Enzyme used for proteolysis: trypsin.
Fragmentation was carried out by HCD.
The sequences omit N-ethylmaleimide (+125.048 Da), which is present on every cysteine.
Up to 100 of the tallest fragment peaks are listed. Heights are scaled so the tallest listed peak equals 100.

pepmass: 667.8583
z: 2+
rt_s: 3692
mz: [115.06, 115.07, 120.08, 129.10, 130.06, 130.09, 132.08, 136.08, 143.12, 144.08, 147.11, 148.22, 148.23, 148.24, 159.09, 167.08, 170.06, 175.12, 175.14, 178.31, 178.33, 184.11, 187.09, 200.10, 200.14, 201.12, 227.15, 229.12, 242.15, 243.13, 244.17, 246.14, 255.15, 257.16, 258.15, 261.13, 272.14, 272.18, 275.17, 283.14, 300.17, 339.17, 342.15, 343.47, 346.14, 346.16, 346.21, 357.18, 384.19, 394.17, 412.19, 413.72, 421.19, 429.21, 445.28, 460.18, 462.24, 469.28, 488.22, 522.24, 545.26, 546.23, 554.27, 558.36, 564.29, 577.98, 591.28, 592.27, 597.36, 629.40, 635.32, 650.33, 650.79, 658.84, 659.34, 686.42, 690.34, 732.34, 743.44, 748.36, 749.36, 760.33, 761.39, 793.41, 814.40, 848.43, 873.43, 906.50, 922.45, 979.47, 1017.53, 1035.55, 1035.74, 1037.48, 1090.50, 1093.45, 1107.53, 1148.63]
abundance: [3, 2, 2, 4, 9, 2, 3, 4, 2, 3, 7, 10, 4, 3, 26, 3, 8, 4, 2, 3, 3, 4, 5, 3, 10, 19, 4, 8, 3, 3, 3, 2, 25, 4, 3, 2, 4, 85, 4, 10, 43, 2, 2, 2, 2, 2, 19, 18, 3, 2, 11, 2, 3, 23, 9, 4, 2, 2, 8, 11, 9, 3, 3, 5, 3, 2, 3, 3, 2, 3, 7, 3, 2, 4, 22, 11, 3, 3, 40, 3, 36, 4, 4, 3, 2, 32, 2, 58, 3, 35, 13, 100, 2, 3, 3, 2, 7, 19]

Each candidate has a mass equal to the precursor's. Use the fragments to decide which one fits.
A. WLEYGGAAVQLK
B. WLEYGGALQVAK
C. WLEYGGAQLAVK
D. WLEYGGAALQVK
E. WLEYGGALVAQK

Choice E (WLEYGGALVAQK).

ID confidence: near certain
Fragment assignments: 1035.55 y10; 272.18 a2; 906.50 y9; 300.17 b2; 743.44 y8; 159.09 W immonium; 429.21 b3; 659.34 precursor-NH3^2; 1148.63 y11; 346.21 y3; 1017.53 y10-H2O; 686.42 y7; 445.28 y4; 147.11 y1; 558.36 y5; 136.08 Y immonium; 275.17 y2; 257.16 y2-H2O; 129.10 y1-H2O; 258.15 y2-NH3; 243.13 LE internal; 629.40 y6; 200.10 AQ internal; 242.15 GAL internal; 592.27 b4; 130.09 y1-NH3